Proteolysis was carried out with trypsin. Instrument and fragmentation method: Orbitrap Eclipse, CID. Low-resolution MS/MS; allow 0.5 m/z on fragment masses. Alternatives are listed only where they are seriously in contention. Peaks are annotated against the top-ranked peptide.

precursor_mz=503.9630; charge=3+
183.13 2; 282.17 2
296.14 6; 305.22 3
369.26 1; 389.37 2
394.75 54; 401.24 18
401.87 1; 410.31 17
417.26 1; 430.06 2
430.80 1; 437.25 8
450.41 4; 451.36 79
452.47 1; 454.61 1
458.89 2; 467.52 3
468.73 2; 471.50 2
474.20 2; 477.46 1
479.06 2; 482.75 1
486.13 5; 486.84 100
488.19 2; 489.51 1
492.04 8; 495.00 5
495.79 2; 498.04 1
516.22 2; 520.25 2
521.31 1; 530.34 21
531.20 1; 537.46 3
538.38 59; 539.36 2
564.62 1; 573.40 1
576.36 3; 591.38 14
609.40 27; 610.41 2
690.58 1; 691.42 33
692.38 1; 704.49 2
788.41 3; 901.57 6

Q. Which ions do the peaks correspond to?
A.
451.36	y1 +K(+304.21)
538.38	y2 +S
609.40	y3 +A
305.22	y3++
410.31	y5++ +PL
576.36	b3 +(+304.21)-EAA
691.42	b4 +D
788.41	b5 +P
394.75	b5++
901.57	b6 +L
486.84	b7++ +A
591.38	y3-H2O
401.24	y5-H2O++
458.89	y6-H2O++
452.47	y1 iso1
539.36	y2 iso1
610.41	y3 iso1
692.38	b4 iso1

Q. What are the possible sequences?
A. (+304.21)-EAADPLASK(+304.21) (prob. 99%)

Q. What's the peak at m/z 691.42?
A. The ion b4 accounts for m/z 691.42: the first 4 residues (EAAD), charge 1+.

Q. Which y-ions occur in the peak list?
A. y1, y2, y3 and y5.